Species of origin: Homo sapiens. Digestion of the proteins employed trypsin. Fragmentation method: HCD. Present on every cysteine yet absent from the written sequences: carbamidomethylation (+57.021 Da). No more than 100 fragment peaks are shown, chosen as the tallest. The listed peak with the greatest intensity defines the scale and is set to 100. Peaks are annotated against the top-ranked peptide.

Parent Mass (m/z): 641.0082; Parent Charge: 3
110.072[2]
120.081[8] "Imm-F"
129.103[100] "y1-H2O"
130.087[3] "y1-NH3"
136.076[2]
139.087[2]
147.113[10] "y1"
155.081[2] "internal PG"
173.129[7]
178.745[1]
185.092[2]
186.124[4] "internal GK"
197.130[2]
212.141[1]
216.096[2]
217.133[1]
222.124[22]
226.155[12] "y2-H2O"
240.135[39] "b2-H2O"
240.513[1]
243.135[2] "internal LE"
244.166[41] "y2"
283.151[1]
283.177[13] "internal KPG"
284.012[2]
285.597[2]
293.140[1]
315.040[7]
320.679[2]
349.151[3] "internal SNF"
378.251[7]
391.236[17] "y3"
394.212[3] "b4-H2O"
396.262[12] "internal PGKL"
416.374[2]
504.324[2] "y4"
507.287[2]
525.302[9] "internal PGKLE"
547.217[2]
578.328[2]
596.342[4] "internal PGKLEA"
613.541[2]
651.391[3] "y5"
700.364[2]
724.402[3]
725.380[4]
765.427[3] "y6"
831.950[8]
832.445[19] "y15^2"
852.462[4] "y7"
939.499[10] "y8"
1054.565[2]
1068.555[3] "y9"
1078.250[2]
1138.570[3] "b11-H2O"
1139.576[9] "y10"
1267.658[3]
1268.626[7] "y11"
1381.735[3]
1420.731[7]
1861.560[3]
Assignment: EKPGKLEAQ[+0.9840]SSNFLFPK, probability 98%
Mods: deamidation on Q9 | Formula: C88H137N21O27 | Matched intensity: 75% | From protein: Pro-interleukin-16 (IL16, Q14005) | Location: 113-129 | Species: Homo sapiens | Observed mass: 1920.003 Da | Stretches of unproven order: E1-K2, P3-L6